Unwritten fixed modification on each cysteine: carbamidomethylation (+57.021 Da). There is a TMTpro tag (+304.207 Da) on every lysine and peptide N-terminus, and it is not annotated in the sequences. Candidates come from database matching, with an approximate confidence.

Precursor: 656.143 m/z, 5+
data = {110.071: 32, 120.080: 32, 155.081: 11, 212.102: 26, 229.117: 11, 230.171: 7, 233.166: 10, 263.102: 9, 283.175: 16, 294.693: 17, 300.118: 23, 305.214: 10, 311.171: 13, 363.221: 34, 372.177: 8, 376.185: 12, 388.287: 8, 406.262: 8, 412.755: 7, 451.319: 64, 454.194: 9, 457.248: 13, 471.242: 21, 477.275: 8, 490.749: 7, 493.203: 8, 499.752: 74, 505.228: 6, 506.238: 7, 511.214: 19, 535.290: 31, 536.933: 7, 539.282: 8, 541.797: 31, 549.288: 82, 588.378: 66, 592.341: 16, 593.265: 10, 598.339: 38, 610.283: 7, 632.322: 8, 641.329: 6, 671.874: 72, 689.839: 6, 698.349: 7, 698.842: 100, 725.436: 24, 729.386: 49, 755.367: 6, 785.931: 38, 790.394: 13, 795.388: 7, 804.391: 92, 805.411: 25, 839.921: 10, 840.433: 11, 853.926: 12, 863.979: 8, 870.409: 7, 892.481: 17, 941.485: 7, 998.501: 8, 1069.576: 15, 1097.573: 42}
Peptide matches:
  TWPDHGVPSDPGGVLDFLEEVHHK (prob. 0.99)
PTMs: only the fixed ones; Chemical formula: C137[13C]14H224N34[15N]4O43; Calculated mass: 3275.6861 Da; Explained intensity: 86%; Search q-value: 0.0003; From protein: Tyrosine-protein phosphatase non-receptor type 11 (PTPN11, Q06124); Taxon: Homo sapiens; Residues the ladder does not order: P3-H5, P8-S9
Peak identities: 110.071 imm(H) | 120.080 imm(F) | 155.081 internal PG | 212.102 internal PGG | 229.117 internal LD | 263.102 internal DF | 294.693 y2²⁺ | 300.118 internal PSD | 305.214 intact tag | 311.171 internal PGGV | 363.221 y3²⁺ | 372.177 internal LEE | 376.185 internal LDF | 406.262 b1 | 412.755 y4²⁺ | 451.319 y1 | 454.194 internal PSDPG | 471.242 b5²⁺ | 477.275 y5²⁺ | 490.749 b6-H2O²⁺ | 499.752 b6²⁺ | 505.228 internal DFLE | 506.238 internal PDHGV | 511.214 internal PSDPGG | 539.282 internal PGGVLD | 541.797 y6²⁺ | 549.288 b7²⁺ | 588.378 y2 | 592.341 b2 | 598.339 y7²⁺ | 632.322 b9-H2O²⁺ | 641.329 b9²⁺ | 671.874 y8²⁺ | 689.839 b10-H2O²⁺ | 698.842 b10²⁺ | 725.436 y3 | 729.386 y9²⁺ | 785.931 y10²⁺ | 795.388 b13-H2O²⁺ | 804.391 b13²⁺ | 853.926 b14²⁺ | 863.979 y12²⁺ | 892.481 y13²⁺ | 941.485 b5 | 998.501 b6 | 1069.576 a7 | 1097.573 b7

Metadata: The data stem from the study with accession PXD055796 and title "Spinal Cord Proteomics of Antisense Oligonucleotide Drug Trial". Organism of origin: Homo sapiens. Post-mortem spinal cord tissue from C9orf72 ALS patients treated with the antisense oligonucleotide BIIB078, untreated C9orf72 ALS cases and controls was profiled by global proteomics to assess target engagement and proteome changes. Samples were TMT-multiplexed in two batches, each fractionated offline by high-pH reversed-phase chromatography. The digesting enzyme was trypsin. Spectra were acquired by HCD fragmentation; the instrument was Orbitrap Astral.